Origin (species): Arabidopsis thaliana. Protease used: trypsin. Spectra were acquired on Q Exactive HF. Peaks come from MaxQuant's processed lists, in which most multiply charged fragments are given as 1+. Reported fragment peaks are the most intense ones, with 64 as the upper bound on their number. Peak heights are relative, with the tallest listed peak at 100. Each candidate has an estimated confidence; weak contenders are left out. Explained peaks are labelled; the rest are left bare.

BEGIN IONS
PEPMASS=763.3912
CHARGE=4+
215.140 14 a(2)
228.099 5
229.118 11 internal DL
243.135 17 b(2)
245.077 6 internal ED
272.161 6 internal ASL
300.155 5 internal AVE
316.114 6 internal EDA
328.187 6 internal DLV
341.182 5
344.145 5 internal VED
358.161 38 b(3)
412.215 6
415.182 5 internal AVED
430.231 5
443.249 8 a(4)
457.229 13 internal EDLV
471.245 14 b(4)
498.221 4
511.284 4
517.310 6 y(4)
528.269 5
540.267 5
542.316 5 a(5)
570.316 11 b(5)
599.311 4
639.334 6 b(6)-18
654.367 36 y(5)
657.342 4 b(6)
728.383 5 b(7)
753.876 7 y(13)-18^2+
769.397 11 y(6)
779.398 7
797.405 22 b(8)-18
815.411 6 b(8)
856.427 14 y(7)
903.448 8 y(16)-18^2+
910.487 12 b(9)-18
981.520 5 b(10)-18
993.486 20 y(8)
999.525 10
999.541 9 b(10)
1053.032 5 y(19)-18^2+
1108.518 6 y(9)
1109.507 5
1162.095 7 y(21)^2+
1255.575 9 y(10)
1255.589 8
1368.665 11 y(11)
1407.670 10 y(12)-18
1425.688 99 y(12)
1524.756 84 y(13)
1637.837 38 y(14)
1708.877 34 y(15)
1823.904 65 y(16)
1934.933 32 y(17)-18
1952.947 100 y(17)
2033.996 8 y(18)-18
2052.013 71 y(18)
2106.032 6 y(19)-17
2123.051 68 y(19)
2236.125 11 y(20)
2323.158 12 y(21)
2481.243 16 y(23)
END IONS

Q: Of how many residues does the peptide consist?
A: 28 amino acid residues.

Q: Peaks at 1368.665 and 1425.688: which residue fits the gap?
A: Observed difference: 57.023. Matching residue: glycine (G). Residue mass: 57.021.

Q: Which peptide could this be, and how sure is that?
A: IEDLVSASLAVEDALVGLFDHSDHTLQR
Probability: 99%
Alternatives: none

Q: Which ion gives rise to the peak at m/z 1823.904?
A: The peak at m/z 1823.904 is the ion y(16), which here means the last 16 residues (DALVGLFDHSDHTLQR), charge 1+.